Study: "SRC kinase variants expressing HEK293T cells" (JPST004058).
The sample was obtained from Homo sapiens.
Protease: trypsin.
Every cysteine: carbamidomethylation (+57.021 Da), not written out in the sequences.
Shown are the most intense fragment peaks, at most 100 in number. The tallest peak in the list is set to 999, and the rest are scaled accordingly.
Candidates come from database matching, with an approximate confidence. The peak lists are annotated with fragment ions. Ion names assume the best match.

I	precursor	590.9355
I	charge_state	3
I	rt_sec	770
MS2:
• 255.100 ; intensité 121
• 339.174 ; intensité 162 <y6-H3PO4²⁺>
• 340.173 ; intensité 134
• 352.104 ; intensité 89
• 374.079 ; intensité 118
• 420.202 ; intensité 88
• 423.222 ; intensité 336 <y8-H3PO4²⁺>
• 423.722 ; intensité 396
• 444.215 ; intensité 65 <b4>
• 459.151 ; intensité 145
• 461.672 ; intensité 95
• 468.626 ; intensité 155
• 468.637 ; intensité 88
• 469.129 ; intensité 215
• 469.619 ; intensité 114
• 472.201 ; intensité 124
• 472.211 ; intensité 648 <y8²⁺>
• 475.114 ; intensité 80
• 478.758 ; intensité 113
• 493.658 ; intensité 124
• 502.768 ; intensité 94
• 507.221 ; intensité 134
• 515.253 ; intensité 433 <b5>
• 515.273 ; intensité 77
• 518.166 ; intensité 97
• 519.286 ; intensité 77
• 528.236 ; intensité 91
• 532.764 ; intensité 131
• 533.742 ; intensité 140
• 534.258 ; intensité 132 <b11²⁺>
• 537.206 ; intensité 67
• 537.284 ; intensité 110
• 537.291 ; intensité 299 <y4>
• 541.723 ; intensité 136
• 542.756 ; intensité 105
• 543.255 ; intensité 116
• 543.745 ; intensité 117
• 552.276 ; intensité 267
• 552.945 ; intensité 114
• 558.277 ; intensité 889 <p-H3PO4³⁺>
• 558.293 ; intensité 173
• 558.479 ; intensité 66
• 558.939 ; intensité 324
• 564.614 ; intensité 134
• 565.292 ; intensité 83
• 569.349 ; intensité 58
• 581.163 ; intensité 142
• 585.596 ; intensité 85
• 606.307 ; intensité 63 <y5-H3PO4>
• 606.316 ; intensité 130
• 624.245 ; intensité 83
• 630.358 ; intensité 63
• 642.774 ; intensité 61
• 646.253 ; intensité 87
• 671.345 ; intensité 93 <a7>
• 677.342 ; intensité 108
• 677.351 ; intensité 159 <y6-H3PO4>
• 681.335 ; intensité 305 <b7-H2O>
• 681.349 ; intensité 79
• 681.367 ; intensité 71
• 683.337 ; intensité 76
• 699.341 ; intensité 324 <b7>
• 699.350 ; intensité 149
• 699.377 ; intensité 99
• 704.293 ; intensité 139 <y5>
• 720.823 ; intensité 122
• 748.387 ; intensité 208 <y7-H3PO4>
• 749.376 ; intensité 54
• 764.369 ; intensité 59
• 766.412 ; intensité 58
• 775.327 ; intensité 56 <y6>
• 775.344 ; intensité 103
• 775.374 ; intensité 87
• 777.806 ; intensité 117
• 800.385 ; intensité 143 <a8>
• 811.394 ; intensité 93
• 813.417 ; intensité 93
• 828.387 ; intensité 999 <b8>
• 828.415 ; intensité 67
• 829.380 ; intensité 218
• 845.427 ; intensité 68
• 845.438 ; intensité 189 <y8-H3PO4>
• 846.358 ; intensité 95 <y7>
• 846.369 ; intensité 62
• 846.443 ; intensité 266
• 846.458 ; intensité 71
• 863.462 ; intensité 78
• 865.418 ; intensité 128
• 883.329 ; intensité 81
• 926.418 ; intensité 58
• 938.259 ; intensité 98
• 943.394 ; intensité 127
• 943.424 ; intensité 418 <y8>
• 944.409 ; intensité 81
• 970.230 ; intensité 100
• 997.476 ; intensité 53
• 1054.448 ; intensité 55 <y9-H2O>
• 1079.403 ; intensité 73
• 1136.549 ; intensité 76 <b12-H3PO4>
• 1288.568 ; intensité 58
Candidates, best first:
1. RTADAPSEPAAS(+79.97)PHQR	firm
PTMs: phosphorylation on S12
Backbone bonds with an ion: 8 of 15
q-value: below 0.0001
Protein: Protein FAM171A1 (FAM171A1, Q5VUB5)